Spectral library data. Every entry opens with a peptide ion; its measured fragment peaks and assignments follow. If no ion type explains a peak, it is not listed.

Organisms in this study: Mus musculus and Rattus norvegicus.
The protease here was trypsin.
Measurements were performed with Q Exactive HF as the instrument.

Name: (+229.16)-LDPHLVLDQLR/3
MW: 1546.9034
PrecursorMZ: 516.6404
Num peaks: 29
110.071 45 immonium H
158.092 6 y1-NH3+
175.118 12 y1+
185.164 7 LV-CO internal
207.123 10 PH-CO internal
213.158 5 LV internal
223.154 7 HL-CO internal
230.169 27 whole tag
235.118 41 PH internal
244.092 4 DQ internal
251.149 7 HL internal
271.175 3 y2-NH3+
315.258 9 a1+
343.252 12 b1+
346.698 8 b4++
348.201 5 PHL internal
357.175 3 LDQ internal
403.240 3 b5++
416.259 16 y3+
458.279 100 b2+
497.293 13 y8++
531.286 6 y4+
545.820 8 y9++
555.331 14 b3+
644.370 14 y5+
692.390 4 b4+
743.438 31 y6+
856.521 34 y7+
993.581 3 y8+
Match confidence: near certain, 99%

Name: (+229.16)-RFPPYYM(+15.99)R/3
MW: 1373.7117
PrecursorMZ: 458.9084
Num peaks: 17
112.086 7 immonium R-NH3
120.080 11 immonium F
136.075 21 immonium Y
157.107 4 y1-H2O+
158.091 11 y1-NH3+
175.118 26 y1+
193.638 13 b1++
230.169 31 whole tag
315.698 5 b3++
386.270 4 b1+
421.216 6 y3-CH4SO+
437.576 100 p-CH4SO+++
445.755 4 b5++
516.310 26 b2-NH3+
584.279 6 y4-CH4SO+
681.331 10 y5-CH4SO+
778.382 6 y6-CH4SO+
Match confidence: near certain, 99%

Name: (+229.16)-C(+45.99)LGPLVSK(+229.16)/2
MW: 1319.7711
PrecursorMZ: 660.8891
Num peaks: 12
230.169 100 whole tag
351.170 14 a1+
376.272 13 y1+
379.165 18 b1+
463.305 4 y2+
464.253 4 a2+
492.248 11 b2+
549.271 6 b3+
731.409 4 a5+
759.411 4 b5+
772.511 5 y5+
829.528 13 y6+
Match confidence: near certain, 99%

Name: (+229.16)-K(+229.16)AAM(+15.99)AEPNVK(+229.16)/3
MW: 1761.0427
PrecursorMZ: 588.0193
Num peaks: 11
230.169 79 whole tag
294.216 8 b1++
343.721 9 y4++
365.253 16 b3++
376.273 25 y1+
438.769 7 b4++
475.342 8 y2+
538.809 20 b6++
566.686 100 p-CH4SO+++
686.436 54 y4+
815.482 5 y5+
Match confidence: near certain, 99%

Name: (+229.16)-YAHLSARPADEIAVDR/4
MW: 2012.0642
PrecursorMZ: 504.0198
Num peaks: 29
110.071 100 immonium H
112.086 10 immonium R-NH3
136.075 8 immonium Y
158.091 11 y1-NH3+
175.118 47 y1+
230.169 62 whole tag
273.117 11 y2-NH3+
284.122 10 PAD internal
287.169 19 y5++
301.166 25 b3++
315.175 6 SAR internal
365.236 21 a1+
389.212 10 y3+
393.230 54 b1+
413.164 7 PADE internal
436.273 19 a2+
437.901 9 b10+++
460.248 36 y4+
464.267 76 b2+
573.336 17 y5+
601.326 29 b3+
606.815 6 y11++
607.316 7 y11++ isotope
650.332 51 y12++
656.349 17 b10++
702.373 12 y6+
706.874 38 y13++
720.870 27 b11++
985.488 10 y9+
Match confidence: near certain, 99%